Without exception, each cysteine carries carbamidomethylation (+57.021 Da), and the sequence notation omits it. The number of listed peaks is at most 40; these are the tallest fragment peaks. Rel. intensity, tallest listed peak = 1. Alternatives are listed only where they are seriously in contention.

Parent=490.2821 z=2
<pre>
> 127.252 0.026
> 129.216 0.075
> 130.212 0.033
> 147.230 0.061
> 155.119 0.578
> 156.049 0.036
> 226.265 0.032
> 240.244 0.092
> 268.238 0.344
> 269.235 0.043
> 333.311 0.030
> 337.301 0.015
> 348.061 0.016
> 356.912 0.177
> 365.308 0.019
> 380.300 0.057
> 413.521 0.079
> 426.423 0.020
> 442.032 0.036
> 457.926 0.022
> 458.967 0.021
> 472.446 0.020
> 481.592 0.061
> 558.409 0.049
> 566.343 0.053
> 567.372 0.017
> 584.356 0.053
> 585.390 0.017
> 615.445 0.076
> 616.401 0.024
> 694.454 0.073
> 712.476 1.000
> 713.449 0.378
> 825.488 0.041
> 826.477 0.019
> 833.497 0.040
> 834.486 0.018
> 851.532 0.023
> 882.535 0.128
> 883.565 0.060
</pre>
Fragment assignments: 825.488 y8
Interpretation: PGLPGPKGEK (prob. 60%); else other (prob. 40%)

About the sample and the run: Recorded for this sample: run type: standard. Ions fragmented via HCD. The sample consists of synthetic peptides.